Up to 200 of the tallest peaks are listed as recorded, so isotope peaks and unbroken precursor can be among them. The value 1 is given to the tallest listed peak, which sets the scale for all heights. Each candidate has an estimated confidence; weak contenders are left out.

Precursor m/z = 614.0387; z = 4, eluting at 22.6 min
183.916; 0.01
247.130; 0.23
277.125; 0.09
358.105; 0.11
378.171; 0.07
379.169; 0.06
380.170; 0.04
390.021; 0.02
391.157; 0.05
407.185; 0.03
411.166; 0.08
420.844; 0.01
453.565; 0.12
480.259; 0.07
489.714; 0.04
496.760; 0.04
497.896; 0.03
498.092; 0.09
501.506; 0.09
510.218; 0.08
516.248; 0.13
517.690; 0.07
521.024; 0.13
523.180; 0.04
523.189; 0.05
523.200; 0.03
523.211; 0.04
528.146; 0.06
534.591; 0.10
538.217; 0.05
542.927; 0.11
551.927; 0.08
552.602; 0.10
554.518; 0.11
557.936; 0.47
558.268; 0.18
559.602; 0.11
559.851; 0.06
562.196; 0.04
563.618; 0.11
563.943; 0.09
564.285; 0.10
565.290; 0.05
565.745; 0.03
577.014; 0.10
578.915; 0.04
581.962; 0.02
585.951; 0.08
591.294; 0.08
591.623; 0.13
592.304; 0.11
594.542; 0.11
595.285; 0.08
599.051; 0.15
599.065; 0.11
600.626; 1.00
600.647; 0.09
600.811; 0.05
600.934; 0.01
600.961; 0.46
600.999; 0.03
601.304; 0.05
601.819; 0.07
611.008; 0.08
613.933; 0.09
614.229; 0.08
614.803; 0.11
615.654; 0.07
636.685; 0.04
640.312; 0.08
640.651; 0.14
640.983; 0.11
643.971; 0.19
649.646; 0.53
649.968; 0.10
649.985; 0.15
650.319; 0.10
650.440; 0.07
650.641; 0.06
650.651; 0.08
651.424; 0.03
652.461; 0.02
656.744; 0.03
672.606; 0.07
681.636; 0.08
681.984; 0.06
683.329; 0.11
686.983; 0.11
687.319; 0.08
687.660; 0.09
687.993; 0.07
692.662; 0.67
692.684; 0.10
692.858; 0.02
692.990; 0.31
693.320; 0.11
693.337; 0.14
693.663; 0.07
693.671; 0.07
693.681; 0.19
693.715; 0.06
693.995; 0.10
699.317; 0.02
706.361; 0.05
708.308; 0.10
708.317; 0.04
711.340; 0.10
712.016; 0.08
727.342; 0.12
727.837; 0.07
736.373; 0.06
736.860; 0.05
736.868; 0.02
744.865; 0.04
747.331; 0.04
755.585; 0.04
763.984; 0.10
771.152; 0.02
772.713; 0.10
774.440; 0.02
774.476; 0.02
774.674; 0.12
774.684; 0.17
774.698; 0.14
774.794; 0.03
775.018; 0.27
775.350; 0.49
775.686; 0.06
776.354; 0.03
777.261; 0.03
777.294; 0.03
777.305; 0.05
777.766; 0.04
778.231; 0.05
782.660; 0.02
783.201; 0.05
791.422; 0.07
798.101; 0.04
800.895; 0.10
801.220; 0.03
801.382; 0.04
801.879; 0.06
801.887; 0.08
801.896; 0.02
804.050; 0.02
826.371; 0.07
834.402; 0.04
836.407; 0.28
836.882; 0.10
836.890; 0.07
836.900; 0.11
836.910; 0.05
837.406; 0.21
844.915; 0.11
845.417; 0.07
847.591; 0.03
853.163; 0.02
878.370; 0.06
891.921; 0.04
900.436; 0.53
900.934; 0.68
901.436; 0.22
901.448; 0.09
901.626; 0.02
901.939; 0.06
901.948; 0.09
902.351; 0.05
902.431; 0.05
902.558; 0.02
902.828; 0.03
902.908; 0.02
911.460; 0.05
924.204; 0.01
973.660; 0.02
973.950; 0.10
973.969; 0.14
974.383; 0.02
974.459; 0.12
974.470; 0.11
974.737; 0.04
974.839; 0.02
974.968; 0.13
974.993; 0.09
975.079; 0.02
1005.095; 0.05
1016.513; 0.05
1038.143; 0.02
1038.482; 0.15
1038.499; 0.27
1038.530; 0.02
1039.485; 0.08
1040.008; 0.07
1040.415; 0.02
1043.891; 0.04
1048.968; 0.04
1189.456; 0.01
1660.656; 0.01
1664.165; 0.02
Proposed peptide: NLNNHDRKHAVGDEAQFEMDI
Probability correct: 0.99
Elemental formula: C102H157N33O36S | Theoretical neutral mass: 2452.1190 Da | Matched intensity: 40% | Organism: Mus musculus | Measured neutral mass: 2452.126 Da | Residues the ladder does not order: N1-D6, R7-K8, H9-A10, V11-D13
Annotation: 247.130 -> y2; 378.171 -> y3; 496.760 -> b8^2+; 523.189 -> internal FEMD; 557.936 -> b15^3+; 558.268 -> b15^3+ iso1; 600.626 -> b16^3+; 600.811 -> b10^2+; 649.646 -> b17^3+; 649.985 -> b17^3+ iso1; 650.319 -> b17^3+ iso2; 650.651 -> b17^3+ iso3; 692.662 -> b18^3+; 692.990 -> b18^3+ iso1; 693.320 -> b18^3+ iso2; 708.308 -> b6; 736.373 -> b13^2+; 736.868 -> b13^2+ iso1; 774.684 -> b20^3+; 775.018 -> b20^3+ iso1; 775.350 -> b20^3+ iso2; 775.686 -> b20^3+ iso3; 800.895 -> b14^2+; 836.407 -> b15^2+; 891.921 -> b16-NH3^2+; 900.436 -> b16^2+; 900.934 -> b16^2+ iso1; 901.436 -> b16^2+ iso2; 901.939 -> b16^2+ iso3; 973.969 -> b17^2+; 974.470 -> b17^2+ iso1; 974.968 -> b17^2+ iso2; 1038.482 -> b18^2+

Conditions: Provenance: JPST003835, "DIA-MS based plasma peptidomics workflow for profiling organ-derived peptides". Source species: Mus musculus. Endogenous peptide extraction from mouse plasma (6 µL equivalent) and organs (400 µg equivalent); timsTOF HT LC-MS with DDA and DIA acquisition; some liver DDA runs compare precursor charge ranges 1-5 and 2-5. Enzyme field: none; sample not digested. Data acquired on timsTOF HT.